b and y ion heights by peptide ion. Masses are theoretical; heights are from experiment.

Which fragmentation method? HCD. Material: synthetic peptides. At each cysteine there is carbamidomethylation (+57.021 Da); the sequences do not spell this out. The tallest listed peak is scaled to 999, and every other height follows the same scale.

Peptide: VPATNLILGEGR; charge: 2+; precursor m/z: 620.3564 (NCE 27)
197.128 [120] b2
232.140 [70] y2
268.166 [60] b3
361.183 [10] y3
369.213 [40] b4
418.204 [170] y4
483.256 [30] b5
531.289 [220] y5
570.822 [999] y11^2
596.340 [50] b6
644.373 [230] y6
709.424 [40] b7
757.457 [90] y7
822.508 [20] b8
871.500 [110] y8
972.547 [150] y9
1008.572 [10] b10
1043.584 [200] y10
1140.637 [50] y11

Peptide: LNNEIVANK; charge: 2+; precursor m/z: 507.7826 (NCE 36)
147.113 [230] y1
228.134 [509] b2
261.156 [639] y2
332.193 [999] y3
342.177 [110] b3
431.261 [909] y4
471.220 [220] b4
544.345 [410] y5
673.388 [160] y6
683.372 [20] b6
787.431 [270] y7
901.474 [160] y8

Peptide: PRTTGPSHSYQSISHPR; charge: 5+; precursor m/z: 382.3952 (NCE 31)
127.584 [20] b2^2
136.589 [10] y2^2
175.119 [310] y1
178.108 [30] b3^2
205.119 [70] y3^2
228.632 [40] b4^2
248.635 [110] y4^2
254.161 [320] b2
272.172 [999] y2
278.812 [20] b8^3
305.177 [30] y5^2
305.669 [20] b6^2
348.693 [40] y6^2
349.185 [20] b7^2
355.209 [50] b3
404.535 [10] y10^3
404.863 [20] b11^3
409.231 [240] y3
417.714 [110] b8^2
433.546 [20] y11^3
456.257 [50] b4
461.230 [200] b9^2
465.897 [10] y12^3
496.263 [939] y4
513.278 [260] b5
542.762 [100] b10^2
552.269 [20] y15^3
606.299 [30] y10^2
606.791 [110] b11^2
609.347 [150] y5
649.815 [20] y11^2
650.307 [40] b12^2
696.379 [340] y6
697.363 [210] b7
824.437 [90] y7
834.422 [30] b8
1074.533 [40] y9

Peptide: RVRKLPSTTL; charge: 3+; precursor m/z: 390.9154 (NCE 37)
132.102 [999] y1
206.643 [80] b3^2
233.150 [310] y2
256.177 [40] b2
270.690 [280] b4^2
327.232 [240] b5^2
375.758 [130] b6^2
412.278 [260] b3
419.275 [200] b7^2
469.798 [190] b8^2
520.322 [70] b9^2
540.373 [50] b4
653.457 [50] b5
750.510 [30] b6

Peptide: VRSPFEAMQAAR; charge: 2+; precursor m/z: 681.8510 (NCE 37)
175.119 [999] y1
256.177 [200] b2
317.193 [80] y3
343.209 [140] b3
394.208 [50] b7^2
445.252 [70] y4
510.750 [80] y9^2
554.266 [70] y10^2
576.292 [60] y5
632.317 [40] y11^2
647.329 [400] y6
716.373 [210] b6
776.372 [200] y7
787.410 [320] b7
918.450 [190] b8
923.440 [220] y8
1020.493 [609] y9
1046.509 [110] b9
1107.525 [549] y10
1117.546 [130] b10

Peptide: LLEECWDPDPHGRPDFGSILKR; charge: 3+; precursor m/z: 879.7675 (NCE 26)
175.119 [70] y1
227.175 [130] b2
356.218 [70] b3
485.261 [40] b4
623.357 [70] y11^2
645.291 [70] b5
740.413 [999] y13^2
797.926 [60] y14^2
820.504 [60] y7
846.452 [909] y15^2
903.966 [270] y16^2
909.399 [60] b15^2
946.398 [140] b7
997.006 [250] y17^2
1032.584 [40] y9
1077.021 [200] y18^2
1141.542 [160] y19^2
1158.477 [60] b9
1206.063 [230] y20^2
1232.092 [30] b21^2

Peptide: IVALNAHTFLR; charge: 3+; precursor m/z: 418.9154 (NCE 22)
175.119 [10] y1
213.160 [120] b2
337.193 [20] y5^2
372.711 [10] y6^2
429.733 [90] y7^2
435.271 [10] y3
486.275 [90] y8^2
521.793 [999] y9^2
536.319 [50] y4
571.327 [300] y10^2
673.378 [60] y5
744.415 [30] y6
858.458 [50] y7

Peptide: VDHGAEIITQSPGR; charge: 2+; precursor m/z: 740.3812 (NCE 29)
175.119 [30] y1
329.193 [140] y3
352.162 [320] b3
409.183 [130] b4
416.225 [150] y4
480.220 [180] b5
544.284 [80] y5
609.263 [240] b6
624.815 [50] b12^2
633.333 [999] y12^2
645.331 [330] y6
690.847 [190] y13^2
722.347 [260] b7
758.416 [390] y7
835.431 [110] b8
871.500 [250] y8
936.479 [20] b9
1000.542 [270] y9
1064.537 [30] b10
1071.579 [230] y10
1128.601 [609] y11
1151.569 [30] b11
1265.660 [20] y12

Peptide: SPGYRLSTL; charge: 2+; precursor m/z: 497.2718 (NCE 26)
132.102 [110] y1
185.092 [180] b2
233.150 [110] y2
242.114 [40] b3
320.182 [20] y3
337.685 [20] b6^2
381.201 [30] b7^2
431.725 [80] b8^2
433.266 [50] y4
453.756 [999] y8^2
561.278 [30] b5
589.367 [70] y5
674.362 [50] b6
752.430 [110] y6
761.394 [130] b7
809.452 [719] y7
862.442 [170] b8
906.504 [60] y8

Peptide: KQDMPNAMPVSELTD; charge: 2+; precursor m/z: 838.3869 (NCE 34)
134.045 [50] y1
235.092 [589] y2
257.161 [50] b2
348.177 [70] y3
372.188 [90] b3
393.184 [110] b7^2
458.704 [30] b8^2
503.228 [220] b4
507.231 [80] b9^2
556.765 [30] b10^2
564.251 [50] y5
600.281 [50] b5
714.324 [90] b6
760.372 [170] y7
785.361 [400] b7
891.413 [20] y8
916.402 [999] b8
1013.454 [20] b9
1112.523 [120] b10
1173.546 [10] y11
1199.555 [30] b11
1328.597 [130] b12

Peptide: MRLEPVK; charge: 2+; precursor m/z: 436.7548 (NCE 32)
147.113 [450] y1
246.181 [40] y2
265.641 [120] b4^2
288.149 [80] b2
314.168 [240] b5^2
343.234 [140] y3
401.233 [50] b3
530.276 [999] b4
585.361 [20] y5
627.328 [230] b5
726.397 [420] b6